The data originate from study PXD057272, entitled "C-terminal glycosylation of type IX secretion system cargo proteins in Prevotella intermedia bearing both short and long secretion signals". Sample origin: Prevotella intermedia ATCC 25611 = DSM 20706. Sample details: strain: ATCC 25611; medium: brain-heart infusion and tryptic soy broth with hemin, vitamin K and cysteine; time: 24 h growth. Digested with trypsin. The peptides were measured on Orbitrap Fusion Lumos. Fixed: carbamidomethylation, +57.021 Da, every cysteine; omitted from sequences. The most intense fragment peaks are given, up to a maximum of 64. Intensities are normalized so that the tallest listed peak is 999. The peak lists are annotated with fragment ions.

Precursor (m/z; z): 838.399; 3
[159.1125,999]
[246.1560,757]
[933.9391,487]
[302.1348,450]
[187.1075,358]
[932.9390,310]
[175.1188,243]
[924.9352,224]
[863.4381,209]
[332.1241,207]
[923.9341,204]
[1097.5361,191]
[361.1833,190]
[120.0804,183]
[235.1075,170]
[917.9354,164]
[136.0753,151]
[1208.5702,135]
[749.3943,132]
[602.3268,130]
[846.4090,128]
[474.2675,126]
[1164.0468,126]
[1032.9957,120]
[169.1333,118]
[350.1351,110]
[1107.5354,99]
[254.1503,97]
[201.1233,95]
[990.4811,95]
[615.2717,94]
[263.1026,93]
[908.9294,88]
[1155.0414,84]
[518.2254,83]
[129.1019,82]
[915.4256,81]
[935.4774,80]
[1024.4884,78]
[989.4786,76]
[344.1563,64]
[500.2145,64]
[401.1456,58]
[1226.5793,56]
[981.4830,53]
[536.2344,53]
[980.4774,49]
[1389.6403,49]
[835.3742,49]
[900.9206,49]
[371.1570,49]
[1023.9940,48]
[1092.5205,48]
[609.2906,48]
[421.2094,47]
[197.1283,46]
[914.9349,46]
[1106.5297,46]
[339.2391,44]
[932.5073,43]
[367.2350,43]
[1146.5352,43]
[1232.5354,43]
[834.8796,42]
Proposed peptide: none found